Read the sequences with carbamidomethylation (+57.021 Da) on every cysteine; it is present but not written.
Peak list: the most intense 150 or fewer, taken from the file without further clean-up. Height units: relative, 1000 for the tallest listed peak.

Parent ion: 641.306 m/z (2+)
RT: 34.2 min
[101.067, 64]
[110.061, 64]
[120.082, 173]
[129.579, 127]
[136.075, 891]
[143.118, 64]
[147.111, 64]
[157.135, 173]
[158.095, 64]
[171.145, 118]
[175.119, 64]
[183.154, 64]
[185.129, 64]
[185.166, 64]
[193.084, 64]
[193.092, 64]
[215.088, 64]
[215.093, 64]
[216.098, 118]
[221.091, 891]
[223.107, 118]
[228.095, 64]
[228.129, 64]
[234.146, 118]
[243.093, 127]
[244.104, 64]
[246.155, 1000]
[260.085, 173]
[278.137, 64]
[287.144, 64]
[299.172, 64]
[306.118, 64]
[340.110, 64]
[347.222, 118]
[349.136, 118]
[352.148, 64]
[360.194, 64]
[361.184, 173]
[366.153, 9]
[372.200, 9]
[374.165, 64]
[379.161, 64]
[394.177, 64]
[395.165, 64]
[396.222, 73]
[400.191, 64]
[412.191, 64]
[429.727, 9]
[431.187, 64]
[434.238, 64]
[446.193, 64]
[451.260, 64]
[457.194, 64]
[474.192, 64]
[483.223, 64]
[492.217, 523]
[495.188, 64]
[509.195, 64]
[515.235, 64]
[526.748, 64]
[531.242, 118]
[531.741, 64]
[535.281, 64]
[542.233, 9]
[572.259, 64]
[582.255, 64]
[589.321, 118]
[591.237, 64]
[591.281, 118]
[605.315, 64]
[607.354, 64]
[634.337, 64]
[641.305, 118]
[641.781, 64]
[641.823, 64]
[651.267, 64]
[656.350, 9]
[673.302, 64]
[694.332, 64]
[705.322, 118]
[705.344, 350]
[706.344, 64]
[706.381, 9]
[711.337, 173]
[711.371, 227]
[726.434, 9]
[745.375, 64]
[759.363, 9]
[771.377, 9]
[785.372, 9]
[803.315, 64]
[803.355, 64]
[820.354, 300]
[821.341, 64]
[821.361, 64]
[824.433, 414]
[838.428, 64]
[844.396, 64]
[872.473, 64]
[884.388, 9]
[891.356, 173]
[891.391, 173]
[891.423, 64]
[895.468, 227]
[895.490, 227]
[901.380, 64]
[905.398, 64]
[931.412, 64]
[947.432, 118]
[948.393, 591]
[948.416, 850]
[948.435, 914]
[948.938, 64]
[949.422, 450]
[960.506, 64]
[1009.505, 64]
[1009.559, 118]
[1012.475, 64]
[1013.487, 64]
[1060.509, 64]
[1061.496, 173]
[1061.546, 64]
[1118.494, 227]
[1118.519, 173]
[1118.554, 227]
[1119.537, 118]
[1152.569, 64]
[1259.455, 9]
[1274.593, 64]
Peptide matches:
1. YGLGADNVMDAR: very likely, 90%
Mods: none
Chemical formula: C53H84N16O19S
Theoretical neutral mass: 1280.5819 Da
Matched intensity: 42%
Backbone bonds with an ion: 11 of 11
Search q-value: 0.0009
Interpreted peaks:
* 136.08 = imm. Y
* 158.10 = y1-NH3
* 175.12 = y1
* 193.09 = a2
* 221.09 = b2
* 228.13 = int(GLG)
* 246.16 = y2
* 299.17 = int(GLGA)
* 361.18 = y3
* 446.19 = y8 2+
* 492.22 = y4
* 531.24 = y10 2+
* 531.74 = y10 2+ 13C
* 591.28 = y5
* 673.30 = b7-H2O
* 705.34 = y6
* 706.34 = y6 13C
* 803.32 = y7-NH3
* 820.35 = y7
* 821.36 = y7 13C
* 891.39 = y8
* 931.41 = y9-NH3
* 948.42 = y9
* 949.42 = y9 13C
* 1061.50 = y10
* 1118.52 = y11
* 1119.54 = y11 13C

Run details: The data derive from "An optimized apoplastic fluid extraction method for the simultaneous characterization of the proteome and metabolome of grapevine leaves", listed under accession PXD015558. Organism(s): Vitis vinifera. Experimental condition: material: leaf apoplastic fluid; extract: apoplastic proteins, methanol/ammonium acetate precipitated, in-gel trypsin digest. Enzyme used for proteolysis: trypsin. For these measurements the instrument was TripleTOF 6600.